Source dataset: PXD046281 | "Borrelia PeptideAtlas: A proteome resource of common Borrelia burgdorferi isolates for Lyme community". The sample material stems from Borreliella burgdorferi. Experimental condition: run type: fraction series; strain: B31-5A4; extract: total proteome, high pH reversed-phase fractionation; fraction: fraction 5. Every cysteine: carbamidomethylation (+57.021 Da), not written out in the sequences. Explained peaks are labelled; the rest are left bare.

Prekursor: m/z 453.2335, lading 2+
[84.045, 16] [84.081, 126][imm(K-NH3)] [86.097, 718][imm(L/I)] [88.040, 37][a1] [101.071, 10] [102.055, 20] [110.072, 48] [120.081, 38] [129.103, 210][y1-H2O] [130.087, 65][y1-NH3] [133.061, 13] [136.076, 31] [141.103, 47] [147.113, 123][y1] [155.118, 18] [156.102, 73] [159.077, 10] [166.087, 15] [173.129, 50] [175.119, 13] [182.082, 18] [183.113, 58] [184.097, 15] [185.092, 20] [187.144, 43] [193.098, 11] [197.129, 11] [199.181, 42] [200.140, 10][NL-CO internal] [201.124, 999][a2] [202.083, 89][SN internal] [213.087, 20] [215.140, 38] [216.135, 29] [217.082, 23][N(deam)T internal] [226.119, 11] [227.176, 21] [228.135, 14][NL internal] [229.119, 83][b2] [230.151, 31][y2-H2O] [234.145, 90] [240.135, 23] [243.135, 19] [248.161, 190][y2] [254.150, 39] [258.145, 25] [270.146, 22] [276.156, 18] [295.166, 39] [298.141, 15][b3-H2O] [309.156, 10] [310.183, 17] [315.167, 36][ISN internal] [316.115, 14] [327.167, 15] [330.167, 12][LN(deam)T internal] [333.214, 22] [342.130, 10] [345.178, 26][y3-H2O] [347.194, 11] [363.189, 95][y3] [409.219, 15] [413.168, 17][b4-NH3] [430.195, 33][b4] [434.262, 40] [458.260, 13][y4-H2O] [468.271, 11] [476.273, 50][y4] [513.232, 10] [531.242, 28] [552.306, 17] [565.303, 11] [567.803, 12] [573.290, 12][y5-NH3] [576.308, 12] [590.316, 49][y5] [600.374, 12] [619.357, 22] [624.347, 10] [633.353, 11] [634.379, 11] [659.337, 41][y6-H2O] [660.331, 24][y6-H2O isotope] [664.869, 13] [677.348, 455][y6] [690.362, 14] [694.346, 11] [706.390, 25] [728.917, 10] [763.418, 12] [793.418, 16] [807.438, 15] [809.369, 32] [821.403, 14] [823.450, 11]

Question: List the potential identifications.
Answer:
1. DISNLN(deam)TK [0.99]

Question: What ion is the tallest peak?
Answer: Ion a2 is the peak at m/z 201.124: the first 2 residues (DI), charge 1+, minus CO.

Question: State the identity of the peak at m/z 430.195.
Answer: That peak, m/z 430.195, is b4: the first 4 residues (DISN), charge 1+.

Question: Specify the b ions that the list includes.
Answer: b2 and b4.